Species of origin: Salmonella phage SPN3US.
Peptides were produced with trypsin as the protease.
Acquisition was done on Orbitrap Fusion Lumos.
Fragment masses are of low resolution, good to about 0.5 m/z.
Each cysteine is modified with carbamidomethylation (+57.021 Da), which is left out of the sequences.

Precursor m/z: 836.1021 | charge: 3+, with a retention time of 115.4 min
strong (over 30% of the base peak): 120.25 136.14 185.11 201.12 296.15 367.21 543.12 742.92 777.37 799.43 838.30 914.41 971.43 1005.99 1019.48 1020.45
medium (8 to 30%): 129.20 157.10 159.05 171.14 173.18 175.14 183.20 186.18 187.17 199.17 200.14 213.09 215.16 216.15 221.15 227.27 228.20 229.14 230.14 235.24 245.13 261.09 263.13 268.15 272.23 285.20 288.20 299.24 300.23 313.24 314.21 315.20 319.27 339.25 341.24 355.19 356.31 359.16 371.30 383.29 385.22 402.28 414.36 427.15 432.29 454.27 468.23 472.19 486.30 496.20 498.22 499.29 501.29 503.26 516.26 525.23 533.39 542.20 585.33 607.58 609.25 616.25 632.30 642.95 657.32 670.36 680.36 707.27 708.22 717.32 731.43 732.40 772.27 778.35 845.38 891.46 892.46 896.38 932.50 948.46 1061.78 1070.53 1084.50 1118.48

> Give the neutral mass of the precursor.
With 1.00728 as the proton mass, (m/z − 1.00728) × 3 = 2505.284 Da.

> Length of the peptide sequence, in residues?
The peptide is 24 residues long.

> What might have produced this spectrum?
[-17.0265]-QALAEDNLALAESLLGHPFTISGR - 0.99

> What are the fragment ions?
175.14 = y1 | 319.27 = y3 | 432.29 = y4 | 680.36 = y6 | 777.37 = y7 | 914.41 = y8 | 971.43 = y9 | 1084.50 = y10 | 642.95 = y12^2 | 742.92 = y14^2 | 799.43 = y15^2 | 948.46 = y18^2 | 1005.99 = y19^2 | 1070.53 = y20^2 | 296.15 = b3 | 367.21 = b4 | 496.20 = b5 | 838.30 = b8 | 157.10 = y1-H2O | 516.26 = y5-NH3 | 896.38 = y8-H2O | 268.15 = a3 | 468.23 = a5 | 533.39 = y5 or y15^3 | 707.27 = b7-H2O or y13^2 | 891.46 = y17^2 or b9-H2O | 778.35 = y7+i